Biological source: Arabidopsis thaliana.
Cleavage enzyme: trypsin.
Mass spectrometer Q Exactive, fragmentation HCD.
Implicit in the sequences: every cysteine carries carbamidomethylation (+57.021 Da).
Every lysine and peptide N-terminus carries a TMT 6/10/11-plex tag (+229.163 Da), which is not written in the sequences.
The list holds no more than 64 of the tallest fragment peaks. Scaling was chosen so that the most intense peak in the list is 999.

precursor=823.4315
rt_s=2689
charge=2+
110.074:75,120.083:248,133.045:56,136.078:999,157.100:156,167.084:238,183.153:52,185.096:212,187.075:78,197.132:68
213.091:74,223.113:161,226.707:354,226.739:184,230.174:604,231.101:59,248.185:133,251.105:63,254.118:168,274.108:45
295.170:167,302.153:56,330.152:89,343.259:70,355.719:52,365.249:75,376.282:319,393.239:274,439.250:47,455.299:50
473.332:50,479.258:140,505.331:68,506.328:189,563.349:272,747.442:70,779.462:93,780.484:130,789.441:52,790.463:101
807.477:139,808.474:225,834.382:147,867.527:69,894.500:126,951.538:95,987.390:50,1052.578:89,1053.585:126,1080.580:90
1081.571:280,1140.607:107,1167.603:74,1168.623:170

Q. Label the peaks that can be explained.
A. {"295.170": "y(2) +YL", "479.258": "y(4) +PS", "393.239": "b(1) +Y", "506.328": "b(2) +L", "563.349": "b(3) +G", "807.477": "b(5) +PF", "894.500": "b(6) +S", "951.538": "b(7) +G", "1080.580": "b(8) +E", "1167.603": "b(9) +S", "365.249": "a(1)", "1052.578": "a(8)", "274.108": "int(SGE)", "302.153": "int(GPF)", "120.083": "immonium F", "136.078": "immonium Y", "230.174": "intact tag"}

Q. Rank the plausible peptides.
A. YLGPFSGESPSYL
Confidence in the match: almost certain

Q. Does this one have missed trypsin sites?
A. Zero.

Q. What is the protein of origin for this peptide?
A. Chlorophyll a-b binding protein 2, chloroplastic (LHCB1.1, P0CJ48), residues 58 to 70; the same sequence is also encoded elsewhere (other genes: 3).

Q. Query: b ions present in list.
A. b1, b2, b3, b5, b6, b7, b8 and b9.

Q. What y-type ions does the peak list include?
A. y2 and y4.